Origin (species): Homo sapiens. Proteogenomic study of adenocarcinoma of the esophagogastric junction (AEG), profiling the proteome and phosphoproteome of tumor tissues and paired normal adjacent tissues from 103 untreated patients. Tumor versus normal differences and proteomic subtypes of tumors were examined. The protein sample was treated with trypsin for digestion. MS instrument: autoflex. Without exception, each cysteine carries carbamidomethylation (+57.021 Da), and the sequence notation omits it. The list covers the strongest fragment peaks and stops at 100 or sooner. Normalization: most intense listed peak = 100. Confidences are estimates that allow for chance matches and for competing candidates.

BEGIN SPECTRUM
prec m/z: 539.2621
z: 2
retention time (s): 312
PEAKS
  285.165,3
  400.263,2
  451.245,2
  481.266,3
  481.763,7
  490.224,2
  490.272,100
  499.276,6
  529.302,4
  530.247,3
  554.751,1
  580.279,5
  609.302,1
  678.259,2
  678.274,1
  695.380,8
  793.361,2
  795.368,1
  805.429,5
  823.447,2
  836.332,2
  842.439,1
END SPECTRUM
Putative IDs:
1) RQPS[+79.9663]EPKR, 99%
Modified residues: phosphorylation on S4 | Molecular formula: C41H73N16O16P | Bonds covered: 3 of 7 | Protein match: Ras-related protein Rab-22A (RAB22A, Q9UL26) | Protein positions: 184-191 | Residues whose order the peaks leave open: R1-Q2, P3-S4, P6-R8
Annotated peaks: 400.263: y3+ | 529.302: y4+ | 793.361: y6+ | 285.165: b2+ | 678.259: b5+ | 695.380: y6-H3PO4+ | 823.447: y7-H3PO4+ | 451.245: b4-H3PO4+ | 580.279: b5-H3PO4+ | 805.429: b7-H3PO4+ | 490.272: precursor-H3PO4++ | 530.247: precursor-H2O++